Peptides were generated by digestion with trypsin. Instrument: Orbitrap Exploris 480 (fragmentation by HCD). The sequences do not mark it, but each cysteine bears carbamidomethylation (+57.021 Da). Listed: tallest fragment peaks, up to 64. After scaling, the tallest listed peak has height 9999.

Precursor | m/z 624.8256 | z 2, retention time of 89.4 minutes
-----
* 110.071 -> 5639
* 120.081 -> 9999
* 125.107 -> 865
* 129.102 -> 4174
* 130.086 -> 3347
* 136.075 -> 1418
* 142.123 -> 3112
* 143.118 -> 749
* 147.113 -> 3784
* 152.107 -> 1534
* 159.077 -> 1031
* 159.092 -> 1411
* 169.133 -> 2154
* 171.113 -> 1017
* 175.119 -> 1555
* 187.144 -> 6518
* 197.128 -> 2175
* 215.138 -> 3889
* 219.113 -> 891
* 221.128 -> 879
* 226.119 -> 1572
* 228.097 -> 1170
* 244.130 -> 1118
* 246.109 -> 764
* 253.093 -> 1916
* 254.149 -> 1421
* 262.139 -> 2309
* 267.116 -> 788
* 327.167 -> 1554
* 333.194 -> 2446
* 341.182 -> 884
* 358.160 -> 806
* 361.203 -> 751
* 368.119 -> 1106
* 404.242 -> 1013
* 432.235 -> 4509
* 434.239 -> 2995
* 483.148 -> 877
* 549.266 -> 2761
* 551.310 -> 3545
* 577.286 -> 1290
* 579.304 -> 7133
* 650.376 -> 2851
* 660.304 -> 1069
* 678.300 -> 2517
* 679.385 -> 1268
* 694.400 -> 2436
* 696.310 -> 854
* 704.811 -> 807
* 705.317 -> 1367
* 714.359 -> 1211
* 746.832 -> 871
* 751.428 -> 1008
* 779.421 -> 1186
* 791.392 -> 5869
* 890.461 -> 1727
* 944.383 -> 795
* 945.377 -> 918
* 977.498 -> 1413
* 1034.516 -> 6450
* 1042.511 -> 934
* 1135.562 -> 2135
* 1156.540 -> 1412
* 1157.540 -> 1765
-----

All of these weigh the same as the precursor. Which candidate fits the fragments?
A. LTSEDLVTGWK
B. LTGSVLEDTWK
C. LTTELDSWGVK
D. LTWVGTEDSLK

Candidate B.

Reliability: very strong
Peak annotations:
- y1, 147.113
- y2, 333.194
- y3, 434.239
- y4, 549.266
- y6, 791.392
- y7, 890.461
- y8, 977.498
- y9, 1034.516
- y10, 1135.562
- b2, 215.138
- y1-H2O, 129.102
- y1-NH3, 130.086
- y5-H2O, 660.304
- b2-H2O, 197.128
- b3-H2O, 254.149
- b4-H2O, 341.182
- a2, 187.144
- GSV-H2O internal, 226.119
- TGS-H2O internal, 228.097
- GSV internal, 244.130
- TGS internal, 246.109
- LED internal, 358.160
- immonium W, 159.092